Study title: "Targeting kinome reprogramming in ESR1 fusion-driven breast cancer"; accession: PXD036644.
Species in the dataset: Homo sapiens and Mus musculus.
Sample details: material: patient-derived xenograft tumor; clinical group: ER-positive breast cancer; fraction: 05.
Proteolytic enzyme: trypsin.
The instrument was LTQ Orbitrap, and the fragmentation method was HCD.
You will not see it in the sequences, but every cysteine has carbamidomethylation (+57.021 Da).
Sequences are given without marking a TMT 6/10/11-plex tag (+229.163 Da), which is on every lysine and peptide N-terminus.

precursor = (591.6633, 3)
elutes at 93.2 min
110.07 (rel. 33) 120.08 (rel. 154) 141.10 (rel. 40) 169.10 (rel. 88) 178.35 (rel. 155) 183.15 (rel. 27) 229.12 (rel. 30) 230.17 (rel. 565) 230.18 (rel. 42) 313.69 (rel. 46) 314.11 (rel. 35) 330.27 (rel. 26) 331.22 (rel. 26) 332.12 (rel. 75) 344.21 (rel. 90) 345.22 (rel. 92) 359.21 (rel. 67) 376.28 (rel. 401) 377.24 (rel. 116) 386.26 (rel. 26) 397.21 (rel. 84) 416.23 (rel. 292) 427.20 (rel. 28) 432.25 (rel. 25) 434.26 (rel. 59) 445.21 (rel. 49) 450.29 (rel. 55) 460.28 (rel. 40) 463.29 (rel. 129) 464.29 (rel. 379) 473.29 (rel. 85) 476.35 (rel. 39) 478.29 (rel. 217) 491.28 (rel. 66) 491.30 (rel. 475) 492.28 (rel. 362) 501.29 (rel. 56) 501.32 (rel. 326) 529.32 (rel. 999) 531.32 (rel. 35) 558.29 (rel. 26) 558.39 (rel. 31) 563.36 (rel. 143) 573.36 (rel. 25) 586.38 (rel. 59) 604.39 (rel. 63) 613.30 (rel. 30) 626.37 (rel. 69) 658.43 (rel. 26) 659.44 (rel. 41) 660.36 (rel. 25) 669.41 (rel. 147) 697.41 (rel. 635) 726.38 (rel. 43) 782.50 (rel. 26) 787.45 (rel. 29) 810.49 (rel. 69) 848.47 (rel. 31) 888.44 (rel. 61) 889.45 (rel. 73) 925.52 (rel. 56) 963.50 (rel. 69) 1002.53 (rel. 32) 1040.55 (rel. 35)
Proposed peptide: EGIPALDN[Ammonia-loss]FLDK [75%]
Assigned peaks: 376.28 is y1, 491.30 is y2, 604.39 is y3, 848.47 is y5, 963.50 is y6, 359.21 is b1, 416.23 is b2, 529.32 is b3, 626.37 is b4, 697.41 is b5, 810.49 is b6, 925.52 is b7, 473.29 is y2-18, 586.38 is y3-18, 331.22 is a1, 501.32 is a3, 669.41 is a5, 782.50 is a6, 141.10 is PA-28 internal, 169.10 is PA internal, 229.12 is LD internal, 397.21 is PALD internal, 120.08 is immonium F, 230.17 is cleaved tag